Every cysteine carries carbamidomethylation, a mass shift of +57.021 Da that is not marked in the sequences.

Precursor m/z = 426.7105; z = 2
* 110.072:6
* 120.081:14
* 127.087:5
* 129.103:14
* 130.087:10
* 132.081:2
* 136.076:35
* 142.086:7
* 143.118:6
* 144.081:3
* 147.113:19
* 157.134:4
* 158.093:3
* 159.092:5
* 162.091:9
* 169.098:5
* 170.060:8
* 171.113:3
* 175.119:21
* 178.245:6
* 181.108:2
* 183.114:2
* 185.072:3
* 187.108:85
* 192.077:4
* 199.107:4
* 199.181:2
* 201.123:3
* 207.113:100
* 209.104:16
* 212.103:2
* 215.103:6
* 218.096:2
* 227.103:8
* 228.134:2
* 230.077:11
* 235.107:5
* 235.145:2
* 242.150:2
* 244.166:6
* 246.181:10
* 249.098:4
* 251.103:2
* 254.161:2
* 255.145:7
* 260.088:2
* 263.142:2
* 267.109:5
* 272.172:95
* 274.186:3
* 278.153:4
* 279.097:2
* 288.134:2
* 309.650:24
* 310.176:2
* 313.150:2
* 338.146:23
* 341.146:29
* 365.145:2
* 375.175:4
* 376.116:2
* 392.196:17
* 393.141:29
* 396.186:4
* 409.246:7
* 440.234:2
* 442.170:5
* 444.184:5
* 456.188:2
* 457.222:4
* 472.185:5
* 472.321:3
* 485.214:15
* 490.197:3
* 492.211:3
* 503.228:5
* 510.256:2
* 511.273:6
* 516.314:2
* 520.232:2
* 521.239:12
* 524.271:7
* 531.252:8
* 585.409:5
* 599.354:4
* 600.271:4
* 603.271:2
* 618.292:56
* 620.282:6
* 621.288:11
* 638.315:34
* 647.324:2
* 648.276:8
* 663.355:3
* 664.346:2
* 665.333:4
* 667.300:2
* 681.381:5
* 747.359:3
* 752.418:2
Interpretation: DVNDYVK
How sure: very high, 99%
PTMs: none
Molecular formula: C37H57N9O14
Mass error: +4.6 ppm
Cleavages seen: 5 of 6
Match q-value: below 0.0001
Order not shown by the fragments: D1-V2
Identified fragments: y1 at 147.113 | y2 at 246.181 | y3 at 409.246 | y4 at 524.271 | y5 at 638.315 | b2 at 215.103 | y1-H2O at 129.103 | y1-NH3 at 130.087 | y5-NH3 at 621.288 | a2 at 187.108 | int NDY at 393.141 | int VNDY at 492.211 | imm. Y at 136.076

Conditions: The sample was prepared from Moorella thermoacetica ATCC 39073. Sample details: strain: ATCC 39073. Digested with trypsin. Instrument and fragmentation method: Orbitrap Fusion Lumos, HCD.